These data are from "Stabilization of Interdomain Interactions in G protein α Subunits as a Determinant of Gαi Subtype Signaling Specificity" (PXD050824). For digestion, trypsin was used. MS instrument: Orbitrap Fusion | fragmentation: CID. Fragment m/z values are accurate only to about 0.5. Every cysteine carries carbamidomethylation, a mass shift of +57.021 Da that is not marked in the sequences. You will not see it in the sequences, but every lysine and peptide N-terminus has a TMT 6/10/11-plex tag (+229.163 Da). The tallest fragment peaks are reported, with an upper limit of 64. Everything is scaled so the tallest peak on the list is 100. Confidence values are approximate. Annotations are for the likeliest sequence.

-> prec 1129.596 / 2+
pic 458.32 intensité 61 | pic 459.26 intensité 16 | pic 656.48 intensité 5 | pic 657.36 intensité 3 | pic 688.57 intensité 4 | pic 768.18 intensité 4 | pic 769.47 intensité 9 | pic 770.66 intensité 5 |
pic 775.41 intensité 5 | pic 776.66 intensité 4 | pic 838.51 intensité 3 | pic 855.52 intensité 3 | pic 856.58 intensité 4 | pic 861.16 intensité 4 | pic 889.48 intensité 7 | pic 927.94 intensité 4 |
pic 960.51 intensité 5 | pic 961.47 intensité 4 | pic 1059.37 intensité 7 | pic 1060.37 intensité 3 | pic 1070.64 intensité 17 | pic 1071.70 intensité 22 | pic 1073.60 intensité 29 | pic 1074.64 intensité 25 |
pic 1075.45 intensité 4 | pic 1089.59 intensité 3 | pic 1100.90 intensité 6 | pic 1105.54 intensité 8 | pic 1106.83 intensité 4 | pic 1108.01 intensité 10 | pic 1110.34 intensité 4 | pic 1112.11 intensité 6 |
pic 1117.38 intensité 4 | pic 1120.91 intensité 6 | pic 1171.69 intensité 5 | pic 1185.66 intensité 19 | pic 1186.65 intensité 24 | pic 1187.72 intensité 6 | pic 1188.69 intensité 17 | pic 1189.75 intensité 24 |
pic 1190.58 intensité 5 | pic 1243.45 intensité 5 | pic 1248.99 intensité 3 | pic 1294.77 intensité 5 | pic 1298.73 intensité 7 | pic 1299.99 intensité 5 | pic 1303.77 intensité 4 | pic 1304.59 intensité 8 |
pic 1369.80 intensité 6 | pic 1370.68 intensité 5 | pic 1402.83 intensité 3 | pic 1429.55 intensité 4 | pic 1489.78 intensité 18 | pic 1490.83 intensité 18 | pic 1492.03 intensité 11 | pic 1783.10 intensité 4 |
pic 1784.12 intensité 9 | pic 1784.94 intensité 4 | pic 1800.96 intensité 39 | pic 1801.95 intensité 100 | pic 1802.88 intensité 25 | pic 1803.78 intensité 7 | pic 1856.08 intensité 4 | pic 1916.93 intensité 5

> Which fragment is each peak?
ion	m/z
b2	458.32
b2 13C	459.26
b4	656.48
b5	769.47
b5 13C	770.66
y8	775.41
b6-H2O	838.51
b6	856.58
y9	889.48
y10	960.51
y10 13C	961.47
b8	1070.64
y11	1073.60
y12-NH3	1171.69
b9	1185.66
y12	1188.69
b10	1298.73
y13	1303.77
b11	1369.80
b11 13C	1370.68
y14	1402.83
y15	1489.78
y15 13C	1490.83
y18	1800.96

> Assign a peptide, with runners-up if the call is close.
LDPTLSVDDLANSGQVGTAR
Chance of being right: 0.99